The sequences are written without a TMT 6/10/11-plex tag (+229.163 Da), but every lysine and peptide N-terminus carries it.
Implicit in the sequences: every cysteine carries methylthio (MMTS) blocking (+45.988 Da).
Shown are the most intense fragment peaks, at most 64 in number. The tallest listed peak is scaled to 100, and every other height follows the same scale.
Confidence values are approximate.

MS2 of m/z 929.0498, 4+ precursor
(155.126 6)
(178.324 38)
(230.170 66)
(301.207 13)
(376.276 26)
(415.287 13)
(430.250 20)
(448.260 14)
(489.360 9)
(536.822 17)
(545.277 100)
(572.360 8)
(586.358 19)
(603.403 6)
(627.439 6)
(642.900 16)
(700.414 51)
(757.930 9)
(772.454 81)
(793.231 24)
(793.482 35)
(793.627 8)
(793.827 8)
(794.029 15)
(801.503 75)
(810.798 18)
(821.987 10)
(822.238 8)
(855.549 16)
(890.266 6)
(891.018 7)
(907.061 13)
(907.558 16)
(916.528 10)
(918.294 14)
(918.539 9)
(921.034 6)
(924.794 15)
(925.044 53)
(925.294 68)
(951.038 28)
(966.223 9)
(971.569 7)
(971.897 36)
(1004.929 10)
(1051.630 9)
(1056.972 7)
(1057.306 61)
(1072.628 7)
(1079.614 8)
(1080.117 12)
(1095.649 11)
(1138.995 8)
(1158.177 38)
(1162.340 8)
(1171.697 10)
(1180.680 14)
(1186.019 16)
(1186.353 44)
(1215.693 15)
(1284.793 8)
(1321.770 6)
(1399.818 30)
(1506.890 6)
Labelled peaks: 376.276 [y1]; 489.360 [y2]; 603.403 [y3]; 801.503 [y5]; 916.528 [y6]; 951.038 [y14++]; 1158.177 [y16++]; 772.454 [y16+++]; 1056.972 [y22+++]; 301.207 [b1]; 430.250 [b2]; 545.277 [b3]; 536.822 [b6++]; 586.358 [b7++]; 1284.793 [b8]; 642.900 [b8++]; 907.061 [b11++]; 971.569 [b20+++]; 924.794 [precursor-NH3++++]; 627.439 [GKLV internal]; 230.170 [intact tag]; 907.558 [b11++ iso1]; 925.044 [precursor-NH3++++ iso1]; 925.294 [precursor-NH3++++ iso2]
Ranked matches:
#1 AEN(deam)GKLVINGKPITIFQERDPTNIK (prob. 0.98)
Formula: C156[13C]16H286N38[15N]4O47 | Theoretical neutral mass: 3712.1699 Da | Mass error: +0.1 ppm | Explained intensity: 53% | Cleavages seen: 13 of 24 | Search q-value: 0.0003 | Observed mass: 3712.170 Da | Stretches of unproven order: G4-L6, G10-K11, P12-R19, P21-T22

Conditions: In terms of species, the sample is from Mus musculus. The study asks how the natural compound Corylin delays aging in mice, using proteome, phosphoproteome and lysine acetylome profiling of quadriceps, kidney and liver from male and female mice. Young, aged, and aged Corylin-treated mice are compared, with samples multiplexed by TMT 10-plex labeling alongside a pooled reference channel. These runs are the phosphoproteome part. Protease for the digest: trypsin. The peptides were measured on Orbitrap Fusion Lumos.